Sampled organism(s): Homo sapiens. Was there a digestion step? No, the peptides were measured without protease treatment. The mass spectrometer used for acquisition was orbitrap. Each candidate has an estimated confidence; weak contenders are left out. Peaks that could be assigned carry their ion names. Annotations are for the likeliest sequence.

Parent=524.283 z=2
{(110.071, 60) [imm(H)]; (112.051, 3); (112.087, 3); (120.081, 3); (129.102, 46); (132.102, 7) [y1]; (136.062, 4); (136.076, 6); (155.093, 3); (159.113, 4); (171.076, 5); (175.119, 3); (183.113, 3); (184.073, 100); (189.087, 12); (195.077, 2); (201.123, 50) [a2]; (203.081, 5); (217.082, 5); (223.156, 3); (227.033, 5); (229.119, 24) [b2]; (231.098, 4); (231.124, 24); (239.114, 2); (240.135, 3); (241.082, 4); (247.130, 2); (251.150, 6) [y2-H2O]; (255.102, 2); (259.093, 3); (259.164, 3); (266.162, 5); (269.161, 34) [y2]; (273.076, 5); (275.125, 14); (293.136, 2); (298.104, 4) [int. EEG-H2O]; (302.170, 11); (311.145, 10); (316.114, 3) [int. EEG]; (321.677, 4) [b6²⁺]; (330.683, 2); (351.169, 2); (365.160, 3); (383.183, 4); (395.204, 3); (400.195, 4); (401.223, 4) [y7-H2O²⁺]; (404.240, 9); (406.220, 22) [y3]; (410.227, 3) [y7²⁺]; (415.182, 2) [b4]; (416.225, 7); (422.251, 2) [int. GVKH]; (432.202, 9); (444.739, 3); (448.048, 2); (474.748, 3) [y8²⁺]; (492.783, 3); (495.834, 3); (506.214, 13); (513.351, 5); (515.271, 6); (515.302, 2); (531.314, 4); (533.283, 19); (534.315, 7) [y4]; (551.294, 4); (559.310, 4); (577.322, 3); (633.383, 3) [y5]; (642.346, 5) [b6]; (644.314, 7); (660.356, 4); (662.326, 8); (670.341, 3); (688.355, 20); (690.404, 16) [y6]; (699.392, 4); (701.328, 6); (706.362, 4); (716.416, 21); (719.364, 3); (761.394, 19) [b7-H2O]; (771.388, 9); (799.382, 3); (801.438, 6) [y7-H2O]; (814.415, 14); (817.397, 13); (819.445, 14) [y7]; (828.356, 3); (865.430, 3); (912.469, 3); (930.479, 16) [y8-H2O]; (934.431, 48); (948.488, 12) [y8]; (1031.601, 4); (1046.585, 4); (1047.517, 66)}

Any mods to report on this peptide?
No, none to report.

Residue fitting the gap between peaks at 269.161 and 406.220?
Taking the difference yields 137.059, in agreement with histidine (H), residue mass 137.059.

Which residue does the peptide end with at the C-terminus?
L/I, leucine or isoleucine.

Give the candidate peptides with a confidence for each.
{"VEEGVKHHL": "confident"}

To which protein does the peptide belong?
Nuclear receptor-binding protein (NRBP1, Q9UHY1), residues 454 to 462.

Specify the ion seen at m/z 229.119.
The ion b2 gives the peak at m/z 229.119; it corresponds to the first 2 residues (VE), charge 1+.

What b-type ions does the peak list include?
b2, b4 and b6.